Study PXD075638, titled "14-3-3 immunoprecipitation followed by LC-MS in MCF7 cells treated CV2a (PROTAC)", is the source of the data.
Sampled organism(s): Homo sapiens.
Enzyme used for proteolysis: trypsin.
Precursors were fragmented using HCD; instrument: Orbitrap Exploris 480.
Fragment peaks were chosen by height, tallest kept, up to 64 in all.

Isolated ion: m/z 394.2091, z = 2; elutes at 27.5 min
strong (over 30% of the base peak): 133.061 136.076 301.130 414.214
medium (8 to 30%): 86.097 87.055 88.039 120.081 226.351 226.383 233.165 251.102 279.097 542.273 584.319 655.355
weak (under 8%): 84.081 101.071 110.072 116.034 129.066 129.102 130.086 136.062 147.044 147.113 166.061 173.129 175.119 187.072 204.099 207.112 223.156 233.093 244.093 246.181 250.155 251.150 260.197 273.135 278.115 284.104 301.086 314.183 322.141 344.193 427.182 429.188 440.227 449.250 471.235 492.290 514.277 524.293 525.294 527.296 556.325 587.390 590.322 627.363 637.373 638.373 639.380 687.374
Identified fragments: 133.061 -> y1 | 204.099 -> y2 | 301.130 -> b2 | 414.214 -> b3 | 527.296 -> b4 | 584.319 -> b5 | 655.355 -> b6 | 116.034 -> y1-NH3 | 187.072 -> y2-NH3 | 244.093 -> y3-NH3 | 273.135 -> a2 | 556.325 -> a5 | 627.363 -> a6 | 101.071 -> int(GA-CO) | 129.066 -> int(GA) | 223.156 -> int(HI-CO) | 251.150 -> int(HI) | 86.097 -> imm(L/I) | 87.055 -> imm(N) | 110.072 -> imm(H) | 136.076 -> imm(Y)
Possible sequences: {"YHIIGAN": "very likely, 95%"}
Molecular formula: C36H54N10O10; Backbone bonds with an ion: 5 of 6; From protein: Unconventional myosin-Vb (MYO5B, Q9ULV0); Cleavage: one end was not made by the enzyme; Residues the ladder does not order: Y1-H2